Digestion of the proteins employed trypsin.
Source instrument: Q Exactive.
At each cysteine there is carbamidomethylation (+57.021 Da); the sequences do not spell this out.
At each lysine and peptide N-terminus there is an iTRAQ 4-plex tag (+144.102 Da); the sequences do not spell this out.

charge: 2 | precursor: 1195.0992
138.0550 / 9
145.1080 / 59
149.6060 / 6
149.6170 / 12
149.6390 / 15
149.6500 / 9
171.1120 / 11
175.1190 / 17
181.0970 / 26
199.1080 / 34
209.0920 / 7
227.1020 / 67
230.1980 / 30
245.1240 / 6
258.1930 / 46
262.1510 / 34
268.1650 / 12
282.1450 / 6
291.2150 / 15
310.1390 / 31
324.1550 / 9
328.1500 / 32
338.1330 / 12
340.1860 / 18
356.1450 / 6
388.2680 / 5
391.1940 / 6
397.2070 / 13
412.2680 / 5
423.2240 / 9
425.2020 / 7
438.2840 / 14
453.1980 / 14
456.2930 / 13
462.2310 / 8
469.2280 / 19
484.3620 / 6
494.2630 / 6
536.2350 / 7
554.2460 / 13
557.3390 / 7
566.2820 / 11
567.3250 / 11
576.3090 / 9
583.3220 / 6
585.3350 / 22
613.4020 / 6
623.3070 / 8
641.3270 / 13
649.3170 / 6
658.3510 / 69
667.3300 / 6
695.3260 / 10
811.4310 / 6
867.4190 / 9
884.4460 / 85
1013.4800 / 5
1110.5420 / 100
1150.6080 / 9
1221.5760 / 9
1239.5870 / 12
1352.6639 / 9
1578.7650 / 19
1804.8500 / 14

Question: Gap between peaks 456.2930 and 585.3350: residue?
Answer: The gap amounts to 129.0420; the matching residue is glutamate (E) at residue mass 129.0426.

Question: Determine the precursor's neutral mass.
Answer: In daltons, 2388.184, from (m/z − 1.00728) × 2.

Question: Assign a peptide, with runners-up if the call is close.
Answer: LPTEPEPELEPEPEPVAESR
Estimated confidence: 99%

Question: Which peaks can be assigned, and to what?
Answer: {"175.1190": "y1", "262.1510": "y2", "391.1940": "y3", "462.2310": "y4", "658.3510": "y6", "884.4460": "y8", "1013.4800": "y9", "1110.5420": "y10", "1239.5870": "y11", "1352.6639": "y12", "1578.7650": "y14", "1804.8500": "y16", "258.1930": "b1", "456.2930": "b3", "585.3350": "b4", "811.4310": "b6", "1150.6080": "b9", "245.1240": "y2-NH3", "641.3270": "y6-NH3", "867.4190": "y8-NH3", "1221.5760": "y11-H2O", "438.2840": "b3-H2O", "567.3250": "b4-H2O", "230.1980": "a1", "557.3390": "a4", "171.1120": "internal VA", "181.0970": "internal PT-H2O", "199.1080": "internal PT", "209.0920": "internal EP-H2O", "227.1020": "internal EP", "268.1650": "internal PVA", "310.1390": "internal PTE-H2O", "324.1550": "internal PEP", "328.1500": "internal PTE", "338.1330": "internal EPE-H2O", "340.1860": "internal PEL", "356.1450": "internal EPE", "397.2070": "internal EPVA", "423.2240": "internal PEPV", "425.2020": "internal PTEP", "453.1980": "internal EPEP", "469.2280": "internal EPEL", "494.2630": "internal PEPVA", "554.2460": "internal PTEPE", "566.2820": "internal PEPEL", "623.3070": "internal PEPVAE", "649.3170": "internal PEPEPV", "695.3260": "internal PEPELE", "145.1080": "tag ion"}

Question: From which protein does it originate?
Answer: Sperm equatorial segment protein 1 (Spesp1, Q9D5A0), residues 153 to 172.

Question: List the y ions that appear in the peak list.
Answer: y1, y2, y3, y4, y6, y8, y9, y10, y11, y12, y14 and y16.

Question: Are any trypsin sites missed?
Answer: There are none.

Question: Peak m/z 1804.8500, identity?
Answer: You are looking at y16 at m/z 1804.8500, which corresponds to the last 16 residues (PEPELEPEPEPVAESR), charge 1+.